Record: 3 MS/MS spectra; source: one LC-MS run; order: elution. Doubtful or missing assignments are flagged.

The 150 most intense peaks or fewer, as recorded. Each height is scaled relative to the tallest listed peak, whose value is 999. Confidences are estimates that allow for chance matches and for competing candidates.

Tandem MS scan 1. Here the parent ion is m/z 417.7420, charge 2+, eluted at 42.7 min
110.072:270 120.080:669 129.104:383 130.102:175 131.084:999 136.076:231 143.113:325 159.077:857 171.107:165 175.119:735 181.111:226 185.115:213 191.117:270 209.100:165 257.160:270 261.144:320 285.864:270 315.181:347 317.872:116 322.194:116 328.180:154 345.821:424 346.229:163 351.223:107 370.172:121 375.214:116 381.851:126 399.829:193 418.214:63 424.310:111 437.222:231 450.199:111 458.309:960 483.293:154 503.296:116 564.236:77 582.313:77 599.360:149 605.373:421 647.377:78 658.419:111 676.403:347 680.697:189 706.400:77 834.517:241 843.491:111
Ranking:
- SAAFLAVR (confidence 90%)
PTMs: none; Monoisotopic mass: 833.4759 Da; Share of listed intensity explained: 40%
Peak assignments: 131.084 [a2] | 458.309 [y4] | 159.077 [b2] | 175.119 [y1] | 120.080 [imm. F] | 605.373 [y5] | 257.160 [y2-NH3]

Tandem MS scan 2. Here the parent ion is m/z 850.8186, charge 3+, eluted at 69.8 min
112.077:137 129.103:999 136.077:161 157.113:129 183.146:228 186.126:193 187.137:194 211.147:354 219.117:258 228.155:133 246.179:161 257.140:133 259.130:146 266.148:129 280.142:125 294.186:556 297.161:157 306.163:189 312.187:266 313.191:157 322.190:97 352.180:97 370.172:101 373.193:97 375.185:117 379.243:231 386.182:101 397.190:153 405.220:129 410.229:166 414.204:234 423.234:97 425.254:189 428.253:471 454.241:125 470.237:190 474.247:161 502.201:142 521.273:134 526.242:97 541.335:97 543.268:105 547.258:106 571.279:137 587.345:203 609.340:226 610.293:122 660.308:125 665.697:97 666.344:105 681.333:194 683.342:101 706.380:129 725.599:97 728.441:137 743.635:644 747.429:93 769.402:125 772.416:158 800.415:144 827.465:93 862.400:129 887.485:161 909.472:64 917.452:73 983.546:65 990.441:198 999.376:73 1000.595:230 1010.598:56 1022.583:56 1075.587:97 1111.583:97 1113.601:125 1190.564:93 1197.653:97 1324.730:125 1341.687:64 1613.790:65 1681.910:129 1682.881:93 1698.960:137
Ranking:
- IGKEPITIPSGVETKIDGQLVEVK (confidence 60%)
- another sequence or form (confidence 40%)
Peak assignments: 129.103 [y1-H2O] | 294.186 [y5++] | 428.253 [b4] | 246.179 [y2] | 887.485 [y8] | 1698.960 [y16] | 1681.910 [y16-NH3] | 983.546 [y9-NH3]

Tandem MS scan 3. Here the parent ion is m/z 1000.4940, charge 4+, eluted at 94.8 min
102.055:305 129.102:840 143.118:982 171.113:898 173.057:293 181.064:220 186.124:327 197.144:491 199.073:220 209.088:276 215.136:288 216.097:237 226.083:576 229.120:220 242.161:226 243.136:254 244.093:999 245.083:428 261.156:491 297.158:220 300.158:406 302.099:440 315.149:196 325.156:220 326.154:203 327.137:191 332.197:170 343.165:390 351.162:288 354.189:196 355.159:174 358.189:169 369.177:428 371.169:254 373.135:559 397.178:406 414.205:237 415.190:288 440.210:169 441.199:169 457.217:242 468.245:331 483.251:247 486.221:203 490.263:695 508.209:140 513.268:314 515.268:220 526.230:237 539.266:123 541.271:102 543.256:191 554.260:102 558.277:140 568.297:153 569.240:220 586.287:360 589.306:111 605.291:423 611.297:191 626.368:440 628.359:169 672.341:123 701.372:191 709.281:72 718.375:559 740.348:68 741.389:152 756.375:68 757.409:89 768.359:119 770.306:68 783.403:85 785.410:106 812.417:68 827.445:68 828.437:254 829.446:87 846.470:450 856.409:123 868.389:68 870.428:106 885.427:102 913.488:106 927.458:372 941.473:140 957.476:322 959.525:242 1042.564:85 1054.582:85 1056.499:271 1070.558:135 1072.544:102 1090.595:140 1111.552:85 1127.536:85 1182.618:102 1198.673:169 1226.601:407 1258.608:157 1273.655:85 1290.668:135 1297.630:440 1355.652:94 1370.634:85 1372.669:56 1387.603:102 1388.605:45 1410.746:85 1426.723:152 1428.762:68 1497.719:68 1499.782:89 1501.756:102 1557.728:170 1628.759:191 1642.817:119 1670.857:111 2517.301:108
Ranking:
- AVENVNEEIGDELAGLEADDQRLIDEAMIKLDGTANK (confidence 90%)
PTMs: none; Monoisotopic mass: 3997.9426 Da; Share of listed intensity explained: 32%
Peak assignments: 143.118 [a2] | 171.113 [b2] | 129.102 [y1-H2O] | 490.263 [y5] | 373.135 [int. NEE] | 718.375 [y7] | 261.156 [y2] | 846.470 [y8] | 302.099 [int. GDE] | 1297.630 [b24++] | 605.291 [y6] | 300.158 [b3] | 343.165 [int. VEN] | 513.268 [b5] | 102.055 [imm. E] | 486.221 [int. NEEI] | 332.197 [y3] | 1090.595 [y10] | 1290.668 [y12] | 1501.756 [y14-NH3] | 1273.655 [y12-NH3]

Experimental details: The origin of the sample is Corynebacterium glutamicum ATCC 13032. Experimental condition: strain: ATCC 13032; genotype: wild type; material: cells; medium: glucose minimal medium; time: late exponential phase; treatment: regular iron; dose: 36 µM iron. The protein sample was treated with trypsin for digestion. Source instrument: TripleTOF 6600.